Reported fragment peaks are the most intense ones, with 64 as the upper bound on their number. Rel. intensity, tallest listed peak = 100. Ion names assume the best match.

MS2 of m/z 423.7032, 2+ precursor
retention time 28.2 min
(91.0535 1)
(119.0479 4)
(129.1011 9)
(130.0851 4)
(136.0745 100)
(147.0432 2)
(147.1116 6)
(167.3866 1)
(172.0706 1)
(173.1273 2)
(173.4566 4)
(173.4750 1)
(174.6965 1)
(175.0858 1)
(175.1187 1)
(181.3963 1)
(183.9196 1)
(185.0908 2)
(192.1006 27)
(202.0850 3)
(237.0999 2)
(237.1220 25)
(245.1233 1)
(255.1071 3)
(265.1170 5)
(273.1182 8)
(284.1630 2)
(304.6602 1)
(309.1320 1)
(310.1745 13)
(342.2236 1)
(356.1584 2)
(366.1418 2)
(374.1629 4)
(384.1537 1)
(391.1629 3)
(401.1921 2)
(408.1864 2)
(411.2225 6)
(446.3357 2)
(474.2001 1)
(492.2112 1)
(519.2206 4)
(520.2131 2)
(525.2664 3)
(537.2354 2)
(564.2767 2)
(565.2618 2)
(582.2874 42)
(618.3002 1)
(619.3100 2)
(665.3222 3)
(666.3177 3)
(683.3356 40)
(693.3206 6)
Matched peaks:
147.11,y1 +K
310.17,y2 +Y
411.22,y3 +T
525.27,y4 +N
582.29,y5 +G
683.34,y6 +T
265.12,b2 +YT
537.24,b5 +GNT
129.10,y1-18
130.09,y1-17
564.28,y5-18
565.26,y5-17
665.32,y6-18
666.32,y6-17
519.22,b5-18
237.12,a2
172.07,internal GN
255.11,internal TGN-18
273.12,internal TGN
136.07,Y immonium
Peptide call: YTGNTYK (firm, 99%)
PTMs: none | Chemical formula: C38H55N9O13 | Monoisotopic mass: 845.3919 Da | Explained intensity: 75% | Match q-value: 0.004 | Protein: Fibronectin (Fn1, P11276) | Protein positions: 102-108 | Organism: Mus musculus

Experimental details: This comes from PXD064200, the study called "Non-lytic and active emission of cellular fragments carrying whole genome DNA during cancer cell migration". The sample under study is from Mus musculus. The protease used was trypsin. What were the spectra measured on? Orbitrap Fusion.